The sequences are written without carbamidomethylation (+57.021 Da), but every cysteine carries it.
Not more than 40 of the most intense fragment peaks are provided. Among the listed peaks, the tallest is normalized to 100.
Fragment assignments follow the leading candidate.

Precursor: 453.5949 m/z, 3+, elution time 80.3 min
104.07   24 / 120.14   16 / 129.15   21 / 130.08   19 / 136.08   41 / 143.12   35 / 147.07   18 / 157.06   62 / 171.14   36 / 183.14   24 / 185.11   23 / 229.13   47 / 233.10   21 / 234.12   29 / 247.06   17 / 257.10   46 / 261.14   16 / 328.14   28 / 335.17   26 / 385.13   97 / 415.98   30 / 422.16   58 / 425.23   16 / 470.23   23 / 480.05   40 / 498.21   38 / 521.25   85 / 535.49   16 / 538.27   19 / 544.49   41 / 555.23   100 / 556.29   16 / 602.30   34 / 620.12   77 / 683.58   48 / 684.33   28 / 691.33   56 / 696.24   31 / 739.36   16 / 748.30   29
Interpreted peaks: 104.07 = imm M, 147.07 = y1, 229.13 = a2, 234.12 = y2, 257.10 = b2, 261.14 = y5++, 328.14 = b3, 335.17 = y3, 385.13 = b4, 422.16 = y4, 470.23 = a5, 498.21 = b5, 521.25 = y5, 555.23 = b6, 556.29 = b6 isotope, 691.33 = y7, 739.36 = b8
Top hit: [+26.0157]-VMAGLGIAVVSTSK
Confidence: probable
Alternative assignments: nothing close
Backbone bonds with an ion: 12 of 13 | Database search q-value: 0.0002 | Neutral mass: 1357.763 Da | Stretches of unproven order: V1-M2

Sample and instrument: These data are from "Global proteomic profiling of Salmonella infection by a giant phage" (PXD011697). The origin of the sample is Salmonella phage SPN3US. Sample conditions: material: cells; medium: M9CA medium with glucose. Cleaved with trypsin. Instrument of acquisition: Orbitrap Fusion Lumos. Fragment m/z values are accurate only to about 0.5.